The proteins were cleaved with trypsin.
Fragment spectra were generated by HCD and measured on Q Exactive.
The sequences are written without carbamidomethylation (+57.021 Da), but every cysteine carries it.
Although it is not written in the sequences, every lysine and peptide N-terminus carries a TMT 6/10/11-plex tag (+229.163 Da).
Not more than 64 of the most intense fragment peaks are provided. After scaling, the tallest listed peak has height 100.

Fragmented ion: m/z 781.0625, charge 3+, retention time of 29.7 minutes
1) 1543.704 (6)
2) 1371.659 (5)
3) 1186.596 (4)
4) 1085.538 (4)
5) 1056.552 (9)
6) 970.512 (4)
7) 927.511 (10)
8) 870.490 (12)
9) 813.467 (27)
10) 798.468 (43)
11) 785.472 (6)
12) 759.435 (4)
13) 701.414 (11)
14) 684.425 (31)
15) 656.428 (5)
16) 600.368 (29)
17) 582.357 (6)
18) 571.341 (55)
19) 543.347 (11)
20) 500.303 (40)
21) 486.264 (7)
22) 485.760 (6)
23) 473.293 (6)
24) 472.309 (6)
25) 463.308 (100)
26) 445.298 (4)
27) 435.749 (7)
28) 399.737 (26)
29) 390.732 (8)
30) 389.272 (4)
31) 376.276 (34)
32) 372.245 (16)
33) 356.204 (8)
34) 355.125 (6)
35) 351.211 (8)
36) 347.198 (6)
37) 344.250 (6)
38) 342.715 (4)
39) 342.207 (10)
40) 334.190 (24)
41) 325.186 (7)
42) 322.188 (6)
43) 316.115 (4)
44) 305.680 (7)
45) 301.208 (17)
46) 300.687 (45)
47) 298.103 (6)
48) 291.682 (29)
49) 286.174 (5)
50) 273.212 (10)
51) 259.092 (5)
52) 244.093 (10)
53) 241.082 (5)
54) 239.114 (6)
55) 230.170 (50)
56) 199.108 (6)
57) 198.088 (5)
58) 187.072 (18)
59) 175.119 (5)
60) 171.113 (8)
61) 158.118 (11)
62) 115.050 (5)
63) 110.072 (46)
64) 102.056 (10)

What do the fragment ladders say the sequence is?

The precursor at m/z 781.0625 with charge 3+ has a neutral mass of 2340.166 Da.

Here is the y series, read from the C-terminus and starting from water plus a proton (19.018):
y1 376.276: +357.258 = K(+229.16)
y2 463.308: +87.032 = S
y3 600.368: +137.060 = H
y4 701.414: +101.046 = T
y5 798.468: +97.054 = P
y7 970.512: +172.044 = a gap that may be D + G (this step gives no order)
y8 1085.538: +115.026 = D
From the last y ion to the whole peptide (MH+): 1255.63 = a stretch that the mass alone does not identify

The b ions, taken from the N-terminus, build up from a proton (1.007):
b1 301.208: +300.201 = A with the terminal +229.16
b2 372.245: +71.037 = A
b3 500.303: +128.058 = Q
b4 571.341: +71.038 = A
b5 684.425: +113.084 = L/I
b6 813.467: +129.042 = E
b7 870.490: +57.023 = G
b8 927.511: +57.021 = G
b9 1056.552: +129.041 = E
b? 1371.659: +315.107 = a gap that may be E + W (this step gives no order)
b? 1543.704: +172.045 = a gap that may be D + G (this step gives no order)

Joining the ladders at b 1056.552 and y 1085.538: 200.09 = a gap that may be A + E (this step gives no order)

So far the sequence reads AAQALEGGE[200.09 Da]D[172.045 Da]PTHSK, with masses in place of the unread parts. Any L could be I.

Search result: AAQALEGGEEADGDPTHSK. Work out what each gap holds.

EA accounts for the 200.09 gap (calc. 200.080).
GD accounts for the 172.045 gap (calc. 172.048).
The whole peptide comes to 2340.160 Da, against 2340.166 measured.

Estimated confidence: very strong, 99%
Assignments: Imm-E 102.056; Imm-H 110.072; int. GG 115.050; int. PT-CO 171.113; int. EG 187.072; int. PT 199.108; whole tag 230.170; int. TH 239.114; int. EE-H2O 241.082; int. EGG 244.093; int. EE 259.092; a1 273.212; y3-H2O++ 291.682; int. GEE-H2O 298.103; y3++ 300.687; b1 301.208; int. GEE 316.115; y4-H2O++ 342.207; a2 344.250; y4++ 351.211; b2 372.245; y1 376.276; y5-H2O++ 390.732; y5++ 399.737; y2-H2O 445.298; y2 463.308; a3 472.309; y7++ 485.760; y7++ isotope 486.264; b3 500.303; a4 543.347; b4 571.341; y3-H2O 582.357; y3 600.368; a5 656.428; b5 684.425; y4 701.414; a6 785.472; y5 798.468; b6 813.467; b7 870.490; b8 927.511; y7 970.512; b9 1056.552; y8 1085.538; b12 1371.659; b14 1543.704